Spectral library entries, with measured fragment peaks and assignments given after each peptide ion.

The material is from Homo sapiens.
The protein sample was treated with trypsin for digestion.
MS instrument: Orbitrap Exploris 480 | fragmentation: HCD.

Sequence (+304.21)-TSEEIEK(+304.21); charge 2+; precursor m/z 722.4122
110.071 | 45
112.050 | 10
136.061 | 29
136.075 | 6
152.056 | 35
158.092 | 5
173.149 | 14
175.119 | 17
175.156 | 7
230.170 | 100
248.193 | 8
305.214 | 56 (tag ion)
312.049 | 8
333.189 | 5
346.123 | 5 (internal SEE)
362.234 | 8
378.267 | 9 (a1)
388.287 | 17
406.261 | 32 (b1)
420.241 | 7
434.256 | 11
451.319 | 69 (y1)
493.293 | 12 (b2)
521.287 | 5
562.349 | 6 (y2-H2O)
580.361 | 37 (y2)
594.341 | 13 (a3)
622.336 | 31 (b3)
649.346 | 7
693.445 | 25 (y3)
713.405 | 5 (parent-H2O 2+)
751.378 | 83 (b4)
777.405 | 16
805.473 | 16
822.487 | 10 (y4)
836.469 | 11 (a5)
864.463 | 30 (b5)
890.486 | 8
951.531 | 6 (y5)
965.507 | 6 (a6)
993.505 | 37 (b6)
1010.436 | 6
1011.518 | 8
1038.562 | 18 (y6)
1059.536 | 6
1133.581 | 6
1136.558 | 6
1139.610 | 13
1196.633 | 5
1214.652 | 15
1223.602 | 9
1268.680 | 6
1269.679 | 9
1270.685 | 13
1271.545 | 8
1271.682 | 15
1286.560 | 12
1286.689 | 51
1286.860 | 6
1287.564 | 18
1287.692 | 60
1287.859 | 8
1288.697 | 96
1289.570 | 24
Confidence: 0.99

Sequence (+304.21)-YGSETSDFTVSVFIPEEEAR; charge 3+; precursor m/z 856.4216
110.071 | 44
112.051 | 22
120.081 | 100 (immonium F)
136.062 | 29
136.076 | 43 (immonium Y)
152.057 | 47
159.092 | 14
171.076 | 9
173.150 | 8
175.119 | 40 (y1)
183.149 | 8
197.129 | 8
199.071 | 8
199.108 | 10
212.103 | 13
213.087 | 11
217.082 | 8
226.119 | 9
227.103 | 14
228.134 | 8
230.170 | 74
233.128 | 18
244.093 | 11
245.077 | 10
246.156 | 12 (y2)
261.123 | 16
299.136 | 8
305.214 | 42 (tag ion)
312.050 | 8
323.225 | 22
376.252 | 8
388.288 | 22
404.284 | 8
418.299 | 13
434.257 | 8
451.320 | 99
468.278 | 9 (b1)
522.357 | 35
548.373 | 14
549.376 | 14
564.405 | 13
605.395 | 22
606.398 | 34
612.332 | 9 (b3)
634.374 | 14
676.895 | 31
692.464 | 9
693.431 | 10
713.311 | 10 (y6-NH3)
730.337 | 41 (y6)
733.439 | 59
741.374 | 29 (b4)
789.978 | 27
838.481 | 17
842.421 | 16 (b5)
861.502 | 13
918.523 | 11
979.510 | 29
990.490 | 35 (y8)
1044.478 | 39 (b7)
1089.564 | 10 (y9)
1176.587 | 17 (y10)
1191.552 | 8 (b8)
1274.592 | 8 (b9-H2O)
Confidence: 0.99

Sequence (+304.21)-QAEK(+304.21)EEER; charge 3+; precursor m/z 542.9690
110.071 | 9
112.050 | 37
112.087 | 22 (immonium R-NH3)
113.071 | 7
115.087 | 12
116.070 | 12
120.069 | 6
136.062 | 77
150.099 | 6
152.057 | 16
156.051 | 5
158.092 | 20 (y1-NH3)
173.149 | 6
175.119 | 90 (y1)
230.170 | 38
269.124 | 7
287.135 | 6 (y2-NH3)
304.161 | 43 (y2)
305.214 | 22 (tag ion)
312.049 | 13
338.182 | 12
388.288 | 8
420.241 | 5
433.203 | 14 (y3)
433.272 | 14 (b1)
437.738 | 17
451.319 | 5
504.309 | 7 (b2)
533.330 | 5 (b4 2+)
588.341 | 6
633.353 | 7 (b3)
671.345 | 6
699.366 | 8
719.350 | 8
727.375 | 8
727.880 | 11
735.385 | 17
735.886 | 32
736.390 | 74
839.431 | 10
911.434 | 5
927.451 | 10
928.452 | 13
929.454 | 17
929.540 | 6
930.536 | 8
1138.552 | 10
1167.562 | 5
1224.585 | 5
1241.612 | 5
1242.607 | 8
1282.610 | 7
1295.612 | 6
1296.626 | 6
1297.625 | 7
1298.633 | 13
1299.633 | 34
1312.641 | 25
1314.649 | 30
1316.658 | 100
1340.635 | 7
1342.643 | 8
1344.650 | 15
1345.662 | 17
Confidence: 0.99